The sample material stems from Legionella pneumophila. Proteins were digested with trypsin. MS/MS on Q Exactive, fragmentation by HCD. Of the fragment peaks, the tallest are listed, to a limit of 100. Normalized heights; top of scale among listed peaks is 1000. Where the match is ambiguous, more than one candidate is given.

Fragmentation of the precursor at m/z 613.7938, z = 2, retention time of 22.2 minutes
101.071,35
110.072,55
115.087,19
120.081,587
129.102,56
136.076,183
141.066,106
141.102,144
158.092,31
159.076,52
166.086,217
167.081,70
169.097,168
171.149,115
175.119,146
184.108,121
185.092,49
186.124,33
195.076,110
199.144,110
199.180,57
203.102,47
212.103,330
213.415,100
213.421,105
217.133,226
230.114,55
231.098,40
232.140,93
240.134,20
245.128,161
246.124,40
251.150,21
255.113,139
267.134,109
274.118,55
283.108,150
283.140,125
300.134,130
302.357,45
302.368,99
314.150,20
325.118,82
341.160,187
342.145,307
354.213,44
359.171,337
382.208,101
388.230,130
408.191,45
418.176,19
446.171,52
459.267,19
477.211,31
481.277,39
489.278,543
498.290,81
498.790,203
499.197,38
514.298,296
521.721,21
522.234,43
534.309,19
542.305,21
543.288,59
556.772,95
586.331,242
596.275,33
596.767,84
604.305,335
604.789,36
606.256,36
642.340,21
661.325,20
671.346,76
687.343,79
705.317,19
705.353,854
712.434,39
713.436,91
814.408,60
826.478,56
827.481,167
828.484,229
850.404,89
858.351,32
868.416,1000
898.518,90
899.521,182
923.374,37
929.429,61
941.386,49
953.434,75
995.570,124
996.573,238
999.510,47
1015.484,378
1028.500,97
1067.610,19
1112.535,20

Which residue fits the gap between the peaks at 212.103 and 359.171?
Observed difference: 147.068. Matching residue: phenylalanine (F). Residue mass: 147.068.

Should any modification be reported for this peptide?
No, none to report.

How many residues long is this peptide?
The peptide has 11 residues.

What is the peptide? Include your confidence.
NPFYTDTGVGR (99%)

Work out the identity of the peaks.
imm F = 120.081 | imm Y = 136.076 | int TG-H2O = 141.066 | y1-NH3 = 158.092 | int TG = 159.076 | y1 = 175.119 | a2 = 184.108 | b2-NH3 = 195.076 | b2 = 212.103 | int PF-CO = 217.133 | y2 = 232.140 | int PF = 245.128 | b3-H2O = 341.160 | b3-NH3 = 342.145 | b3 = 359.171 | y4 = 388.230 | int PFY = 408.191 | y5 = 489.278 | b4 = 522.234 | y10++ = 556.772 | y6 = 604.305 | parent-H2O++ = 604.789 | b5-NH3 = 606.256 | y7-H2O = 687.343 | y7 = 705.353 | y8-H2O = 850.404 | y8 = 868.416 | y9 = 1015.484 | y10 = 1112.535